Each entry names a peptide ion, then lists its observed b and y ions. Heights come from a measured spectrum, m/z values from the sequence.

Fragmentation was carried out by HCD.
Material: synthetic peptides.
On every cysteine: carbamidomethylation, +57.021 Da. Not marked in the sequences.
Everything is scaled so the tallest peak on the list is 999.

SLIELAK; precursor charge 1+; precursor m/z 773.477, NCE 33
147.113/190 y1;
201.123/519 b2;
218.150/320 y2;
314.207/619 b3;
331.234/480 y3;
443.250/999 b4;
460.277/450 y4;
556.334/210 b5;
573.361/230 y5;
627.371/80 b6;
686.445/40 y6

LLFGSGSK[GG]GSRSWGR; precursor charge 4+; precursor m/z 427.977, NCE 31
175.119/20 y1;
227.175/60 b2;
378.864/20 y9^3;
403.207/110 y7^2;
426.881/40 y11^3;
445.889/20 y12^3;
494.911/40 y13^3;
505.252/20 y4;
524.276/40 y8^2;
524.775/20 b10^2;
567.792/80 y9^2;
596.302/190 y10^2;
639.819/430 y11^2;
668.329/999 y12^2;
741.863/130 y13^2

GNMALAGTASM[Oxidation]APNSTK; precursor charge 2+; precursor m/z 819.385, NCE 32
147.113/70 y1;
172.072/400 b2;
248.160/80 y2;
303.112/539 b3;
335.193/80 y3;
374.149/440 b4;
487.233/120 b5;
546.288/999 y5;
558.270/120 b6;
617.325/350 y6;
764.361/140 y7;
787.377/170 b9;
851.393/350 y8;
922.430/240 y9;
1023.478/220 y10;
1080.499/899 y11;
1151.536/829 y12;
1264.620/290 y13;
1335.657/90 y14

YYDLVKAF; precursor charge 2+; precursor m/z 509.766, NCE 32
166.086/240 y1;
237.123/100 y2;
327.134/170 b2;
365.218/999 y3;
442.161/370 b3;
464.287/310 y4;
555.245/40 b4;
577.371/200 y5;
654.313/20 b5;
692.398/659 y6;
853.445/40 b7;
855.461/210 y7

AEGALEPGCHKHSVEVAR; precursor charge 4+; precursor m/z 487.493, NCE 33
175.119/50 y1;
201.087/180 b2;
246.156/20 y2;
258.108/90 b3;
345.224/50 y3;
399.217/50 y7^2;
459.567/280 y12^3;
463.264/20 y8^2;
474.267/80 y4;
531.794/40 y9^2;
540.275/10 y14^3;
573.336/50 y5;
611.809/50 y10^2;
640.320/100 y11^2;
660.367/140 y6;
688.846/999 y12^2;
753.368/40 y13^2;
797.426/220 y7;
809.910/30 y14^2;
925.521/80 y8;
1062.580/20 y9

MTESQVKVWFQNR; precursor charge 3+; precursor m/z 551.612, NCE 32
175.119/90 y1;
233.095/230 b2;
282.648/20 y4^2;
289.162/70 y2;
362.138/20 b3;
417.220/190 y3;
489.269/130 y7^2;
538.804/90 y8^2;
564.289/500 y4;
577.229/20 b5;
602.833/50 y9^2;
646.349/569 y10^2;
676.297/20 b6;
710.870/539 y11^2;
750.368/999 y5;
761.394/979 y12^2;
849.437/709 y6;
903.460/30 b8;
977.532/549 y7;
1076.600/170 y8;
1204.659/20 y9;
1291.691/30 y10

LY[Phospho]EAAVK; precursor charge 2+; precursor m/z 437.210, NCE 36
147.113/999 y1;
246.181/529 y2;
317.218/300 y3;
357.121/709 b2;
388.255/250 y4;
486.164/889 b3;
517.298/180 y5;
557.201/689 b4;
628.238/60 b5;
760.328/300 y6

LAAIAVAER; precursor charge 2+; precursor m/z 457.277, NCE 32
175.119/160 y1;
185.128/679 b2;
256.166/450 b3;
304.162/30 y2;
369.250/20 b4;
375.199/140 y3;
474.267/290 y4;
545.304/999 y5;
658.388/370 y6;
729.425/769 y7;
800.462/340 y8

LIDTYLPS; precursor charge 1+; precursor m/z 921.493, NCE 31
203.103/679 y2;
227.175/370 b2;
316.187/220 y3;
342.202/400 b3;
443.250/529 b4;
606.313/999 b5;
719.397/130 b6